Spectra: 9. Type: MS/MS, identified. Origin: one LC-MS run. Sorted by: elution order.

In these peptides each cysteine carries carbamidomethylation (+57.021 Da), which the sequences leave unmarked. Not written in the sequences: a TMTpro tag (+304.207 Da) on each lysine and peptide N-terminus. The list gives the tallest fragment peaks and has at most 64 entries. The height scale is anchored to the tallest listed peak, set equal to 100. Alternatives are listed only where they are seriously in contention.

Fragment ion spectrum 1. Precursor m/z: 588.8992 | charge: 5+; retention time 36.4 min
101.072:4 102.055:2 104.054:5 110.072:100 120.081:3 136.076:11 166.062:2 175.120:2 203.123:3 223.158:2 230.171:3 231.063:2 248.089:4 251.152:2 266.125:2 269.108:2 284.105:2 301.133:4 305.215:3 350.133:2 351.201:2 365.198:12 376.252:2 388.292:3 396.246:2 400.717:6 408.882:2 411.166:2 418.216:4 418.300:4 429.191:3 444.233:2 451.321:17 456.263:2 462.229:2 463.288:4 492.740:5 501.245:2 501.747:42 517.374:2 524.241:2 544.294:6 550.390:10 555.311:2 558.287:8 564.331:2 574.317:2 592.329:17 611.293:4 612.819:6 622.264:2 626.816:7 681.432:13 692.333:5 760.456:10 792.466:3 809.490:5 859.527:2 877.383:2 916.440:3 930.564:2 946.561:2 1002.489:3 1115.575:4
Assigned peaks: 451.321 y1; 550.390 y2; 681.432 y3; 809.490 y4; 946.561 y5; 555.311 y6++; 612.819 y7++; 408.882 y7+++; 376.252 b1; 463.288 b2; 592.329 b3; 365.198 b4++; 400.717 b5++; 444.233 b6++; 1002.489 b7; 501.747 b7++; 1115.575 b8; 558.287 b8++; 626.816 b9++; 418.216 b9+++; 692.333 b10++; 916.440 b14++; 611.293 b14+++; 792.466 y4-NH3; 574.317 b3-H2O; 492.740 b7-H2O++; 564.331 a3; 223.158 internal IH-CO; 251.152 internal IH; 266.125 internal HQ; 269.108 internal HM; 301.133 internal YH; 350.133 internal SFD; 411.166 internal HASD; 429.191 internal YHQ; 101.072 immonium Q; 102.055 immonium E; 104.054 immonium M; 110.072 immonium H; 120.081 immonium F; 136.076 immonium Y; 305.215 intact tag
ID: ASEHASDIHMVSFDYHQMVK [0.99]
Source protein: Synaptojanin-1 (Synj1, Q8CHC4)

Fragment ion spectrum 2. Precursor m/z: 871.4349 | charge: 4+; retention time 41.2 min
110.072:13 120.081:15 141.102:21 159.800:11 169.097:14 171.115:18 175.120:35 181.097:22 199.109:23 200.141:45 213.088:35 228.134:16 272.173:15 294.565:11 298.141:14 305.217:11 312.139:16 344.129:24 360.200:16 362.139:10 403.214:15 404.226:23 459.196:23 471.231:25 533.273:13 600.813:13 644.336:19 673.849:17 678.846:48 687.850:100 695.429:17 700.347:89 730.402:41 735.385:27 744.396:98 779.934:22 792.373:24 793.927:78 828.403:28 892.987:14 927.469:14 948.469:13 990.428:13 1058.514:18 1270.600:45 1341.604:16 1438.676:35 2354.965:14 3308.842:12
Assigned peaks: 175.120 y1; 272.173 y2; 403.214 y3; 700.347 y6; 828.403 y7; 927.469 y8; 1058.514 y9; 1270.600 y11; 1438.676 y13; 695.429 b3; 600.813 b7++; 644.336 b8++; 687.850 b9++; 744.396 b10++; 793.927 b11++; 892.987 b13++; 678.846 b9-H2O++; 735.385 b10-H2O++; 141.102 internal PA-CO; 169.097 internal PA; 171.115 internal PT-CO; 181.097 internal PT-H2O; 199.109 internal PT; 200.141 internal VQ-CO; 213.088 internal PD; 228.134 internal VQ; 298.141 internal EPA; 344.129 internal PDM; 362.139 internal TME; 110.072 immonium H; 120.081 immonium F; 305.217 intact tag
ID: RPHPCFTSSLVPTMEPAPDMVQPAEMPR [0.99]
Source protein: Coronin-7 (Coro7, Q9D2V7)

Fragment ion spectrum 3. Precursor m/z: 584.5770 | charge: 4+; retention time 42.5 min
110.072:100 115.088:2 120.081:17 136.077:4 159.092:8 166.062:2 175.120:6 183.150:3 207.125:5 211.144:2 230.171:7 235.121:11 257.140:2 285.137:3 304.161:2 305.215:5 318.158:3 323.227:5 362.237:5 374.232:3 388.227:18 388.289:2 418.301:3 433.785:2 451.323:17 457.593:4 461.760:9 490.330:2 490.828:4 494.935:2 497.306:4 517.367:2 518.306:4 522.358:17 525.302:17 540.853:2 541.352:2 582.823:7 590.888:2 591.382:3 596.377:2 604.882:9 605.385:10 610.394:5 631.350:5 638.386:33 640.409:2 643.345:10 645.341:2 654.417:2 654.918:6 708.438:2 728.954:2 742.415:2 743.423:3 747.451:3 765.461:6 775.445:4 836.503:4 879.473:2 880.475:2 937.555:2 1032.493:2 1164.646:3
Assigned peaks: 451.323 y1; 522.358 y2; 708.438 y3; 765.461 y4; 836.503 y5; 937.555 y6; 362.237 b1; 525.302 b2; 638.386 b3; 775.445 b4; 388.227 b4++; 461.760 b5++; 518.306 b6++; 1164.646 b7; 582.823 b7++; 631.350 b8++; 747.451 y4-H2O; 497.306 a2; 610.394 a3; 207.125 internal PH-CO; 235.121 internal PH; 257.140 internal HF-CO; 285.137 internal HF; 110.072 immonium H; 120.081 immonium F; 136.077 immonium Y; 159.092 immonium W; 305.215 intact tag
ID: GYLHFLEPHTAGWAK [0.99]
Source protein: Kinesin-like protein KIF1A (Kif1a, P33173)

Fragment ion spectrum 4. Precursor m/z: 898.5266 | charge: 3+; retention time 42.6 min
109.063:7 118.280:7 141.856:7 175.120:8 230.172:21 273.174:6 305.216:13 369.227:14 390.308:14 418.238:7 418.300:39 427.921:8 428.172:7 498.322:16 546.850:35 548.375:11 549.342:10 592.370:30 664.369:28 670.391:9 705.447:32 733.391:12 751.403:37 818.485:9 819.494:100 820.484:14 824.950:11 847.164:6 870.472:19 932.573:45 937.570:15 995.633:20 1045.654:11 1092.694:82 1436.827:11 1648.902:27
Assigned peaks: 175.120 y1; 369.227 y3; 995.633 y6; 498.322 y6++; 1092.694 y7; 546.850 y7++; 1436.827 y11; 1648.902 y13; 824.950 y13++; 418.300 b1; 592.370 b3; 705.447 b4; 819.494 b5; 932.573 b6; 1045.654 b7; 390.308 a1; 305.216 intact tag
ID: LSSLNIIPDSGAEPPPKPPR [0.99]
Source protein: [F-actin]-monooxygenase MICAL1 (Mical1, Q8VDP3)

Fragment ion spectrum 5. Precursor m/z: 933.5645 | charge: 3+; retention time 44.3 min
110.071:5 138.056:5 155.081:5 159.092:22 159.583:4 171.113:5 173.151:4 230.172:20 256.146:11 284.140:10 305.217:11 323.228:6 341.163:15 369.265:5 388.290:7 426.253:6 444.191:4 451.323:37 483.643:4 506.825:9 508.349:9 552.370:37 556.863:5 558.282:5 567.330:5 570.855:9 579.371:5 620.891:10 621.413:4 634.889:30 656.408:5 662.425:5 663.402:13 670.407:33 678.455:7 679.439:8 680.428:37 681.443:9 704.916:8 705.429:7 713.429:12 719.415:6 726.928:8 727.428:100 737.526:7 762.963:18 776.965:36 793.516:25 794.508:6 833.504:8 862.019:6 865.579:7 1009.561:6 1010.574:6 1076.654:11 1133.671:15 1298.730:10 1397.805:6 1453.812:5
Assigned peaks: 451.323 y1; 552.370 y2; 680.428 y3; 793.516 y4; 1076.654 y6; 1133.671 y7; 567.330 y7++; 737.526 b1; 369.265 b1++; 865.579 b2; 506.825 b3++; 570.855 b5++; 634.889 b6++; 670.407 b7++; 727.428 b8++; 776.965 b9++; 833.504 b10++; 862.019 b11++; 662.425 y3-H2O; 663.402 y3-NH3; 155.081 internal GP; 171.113 internal IG; 256.146 internal PW-CO; 284.140 internal PW; 341.163 internal GPW; 159.092 immonium W; 305.217 intact tag
ID: KQFGAQANVIGPWIQTK [0.90]
Source protein: Alpha-actinin-1 (Actn1, Q7TPR4)

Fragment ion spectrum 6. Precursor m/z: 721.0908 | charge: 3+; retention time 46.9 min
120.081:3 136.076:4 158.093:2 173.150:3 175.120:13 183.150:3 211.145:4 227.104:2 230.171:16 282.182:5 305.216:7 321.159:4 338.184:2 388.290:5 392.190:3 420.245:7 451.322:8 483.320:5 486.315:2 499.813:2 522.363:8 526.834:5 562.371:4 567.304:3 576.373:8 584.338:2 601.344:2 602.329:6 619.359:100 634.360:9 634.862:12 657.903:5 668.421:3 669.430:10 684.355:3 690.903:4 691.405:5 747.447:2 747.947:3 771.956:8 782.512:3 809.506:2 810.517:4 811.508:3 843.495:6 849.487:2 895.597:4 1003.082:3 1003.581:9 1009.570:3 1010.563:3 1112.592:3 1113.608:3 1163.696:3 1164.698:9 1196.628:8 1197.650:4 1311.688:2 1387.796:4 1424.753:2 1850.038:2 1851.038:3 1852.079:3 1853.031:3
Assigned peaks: 175.120 y1; 338.184 y2; 619.359 y5; 1196.628 y10; 1424.753 y12; 483.320 b3++; 526.834 b4++; 576.373 b5++; 657.903 b6++; 771.956 b8++; 158.093 y1-NH3; 321.159 y2-NH3; 392.190 y3-NH3; 602.329 y5-NH3; 183.150 internal PL-CO; 211.145 internal PL; 282.182 internal PLA; 136.076 immonium Y; 305.216 intact tag
ID: KLDSVYLDPLAYR [0.99]
Source protein: Gasdermin-E (Gsdme, Q9Z2D3)
Probably co-isolated: DFKPGDLIFAK (3+), giving 451.322 y1; 522.363 y2; 669.430 y3; 782.512 y4; 895.597 y5; 1164.698 y8

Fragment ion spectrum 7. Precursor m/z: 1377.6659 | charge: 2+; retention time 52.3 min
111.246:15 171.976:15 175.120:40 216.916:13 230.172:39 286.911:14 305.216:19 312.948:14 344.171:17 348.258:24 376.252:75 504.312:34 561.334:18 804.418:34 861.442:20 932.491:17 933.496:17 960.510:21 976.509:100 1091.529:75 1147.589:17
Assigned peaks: 175.120 y1; 976.509 y8; 1091.529 y9; 376.252 b1; 504.312 b2; 561.334 b3; 804.418 b5; 861.442 b6; 960.510 b7; 344.171 y2-NH3; 348.258 a1; 305.216 intact tag
ID: AQGQDGVADMVTADDSGVLCVWR [0.90]
Source protein: WD repeat-containing protein 54 (Wdr54, Q9R0D8)

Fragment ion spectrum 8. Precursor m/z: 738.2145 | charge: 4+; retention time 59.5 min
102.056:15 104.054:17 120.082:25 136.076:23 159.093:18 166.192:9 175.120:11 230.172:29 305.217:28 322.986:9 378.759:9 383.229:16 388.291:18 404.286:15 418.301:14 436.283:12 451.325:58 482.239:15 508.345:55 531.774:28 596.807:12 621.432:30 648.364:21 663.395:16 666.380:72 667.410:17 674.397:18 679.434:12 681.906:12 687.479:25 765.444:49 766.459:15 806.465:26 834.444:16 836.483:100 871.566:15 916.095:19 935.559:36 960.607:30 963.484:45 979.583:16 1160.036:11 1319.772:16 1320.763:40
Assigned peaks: 451.325 y1; 679.434 y3; 960.607 y6; 916.095 y11++; 404.286 b1; 666.380 b3; 765.444 b4; 836.483 b5; 935.559 b6; 648.364 b3-H2O; 871.566 internal PLLKD; 120.082 immonium F; 305.217 intact tag
ID: VFDVAVLAPLLKDPALDLK [0.99]
Source protein: Carbohydrate sulfotransferase 2 (Chst2, Q80WV3)

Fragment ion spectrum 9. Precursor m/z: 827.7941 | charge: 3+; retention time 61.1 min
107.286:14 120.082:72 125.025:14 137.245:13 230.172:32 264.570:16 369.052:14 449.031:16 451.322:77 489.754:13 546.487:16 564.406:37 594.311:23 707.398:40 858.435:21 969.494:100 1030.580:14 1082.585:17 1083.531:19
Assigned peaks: 451.322 y1; 564.406 y2; 594.311 b3; 707.398 b4; 969.494 b6; 1082.585 b7; 120.082 immonium F
ID: DSSLFDIFTLSCNLLK [0.90]
Source protein: Exportin-7 (Xpo7, Q9EPK7)

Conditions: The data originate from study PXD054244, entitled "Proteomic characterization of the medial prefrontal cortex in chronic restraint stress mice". This sample is of Mus musculus origin. Sample details: material: medial prefrontal cortex. Cleavage enzyme: trypsin. The mass spectrometer used for acquisition was Orbitrap Fusion Lumos.